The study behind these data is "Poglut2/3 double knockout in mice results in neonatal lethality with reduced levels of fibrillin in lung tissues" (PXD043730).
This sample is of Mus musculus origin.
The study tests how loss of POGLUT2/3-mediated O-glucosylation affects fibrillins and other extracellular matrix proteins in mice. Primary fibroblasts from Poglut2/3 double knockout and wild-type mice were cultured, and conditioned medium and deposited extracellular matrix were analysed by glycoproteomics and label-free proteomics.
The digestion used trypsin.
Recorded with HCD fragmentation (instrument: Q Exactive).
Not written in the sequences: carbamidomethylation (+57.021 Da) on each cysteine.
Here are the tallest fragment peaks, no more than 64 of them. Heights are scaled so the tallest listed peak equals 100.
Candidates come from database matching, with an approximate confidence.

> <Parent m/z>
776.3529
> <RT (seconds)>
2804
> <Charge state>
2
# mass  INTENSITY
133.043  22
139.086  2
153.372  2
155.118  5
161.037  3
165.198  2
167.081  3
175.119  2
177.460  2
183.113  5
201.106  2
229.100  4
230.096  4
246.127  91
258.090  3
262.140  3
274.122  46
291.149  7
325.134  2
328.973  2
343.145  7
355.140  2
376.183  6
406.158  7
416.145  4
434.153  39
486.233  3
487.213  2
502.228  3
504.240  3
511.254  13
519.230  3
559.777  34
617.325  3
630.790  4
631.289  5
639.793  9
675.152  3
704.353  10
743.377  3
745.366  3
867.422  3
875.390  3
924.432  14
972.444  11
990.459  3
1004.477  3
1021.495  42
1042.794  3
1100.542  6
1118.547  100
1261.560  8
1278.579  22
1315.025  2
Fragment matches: 133.043 (a(1)); 230.096 (CP-CO internal); 246.127 (a(2)); 258.090 (CP internal); 262.140 (y(2)); 274.122 (b(2)); 355.140 (CPP internal); 376.183 (y(3)); 406.158 (a(3)); 416.145 (b(3)-H2O); 434.153 (b(3)); 486.233 (y(4)-H2O); 487.213 (y(4)-NH3); 502.228 (PPGYS internal); 504.240 (y(4)); 511.254 (y(9)^2); 559.777 (y(10)^2); 617.325 (y(5)); 630.790 (y(11)-H2O^2); 631.289 (y(11)-H2O^2+i); 639.793 (y(11)^2); 704.353 (y(6)); 867.422 (y(7)); 1004.477 (y(9)-NH3); 1021.495 (y(9)); 1100.542 (y(10)-H2O); 1118.547 (y(10)); 1261.560 (y(11)-NH3); 1278.579 (y(11))
Rank 1: CICPPGYSLQNDK, 0.99
Modified residues: only the fixed ones; Mass error: +3.5 ppm; Bond coverage: 9 of 12; Protein: Fibrillin-1 (Fbn1, Q61554); Protein's organism: Mus musculus; Residues the ladder does not order: C1-I2, P5-G6, D12-K13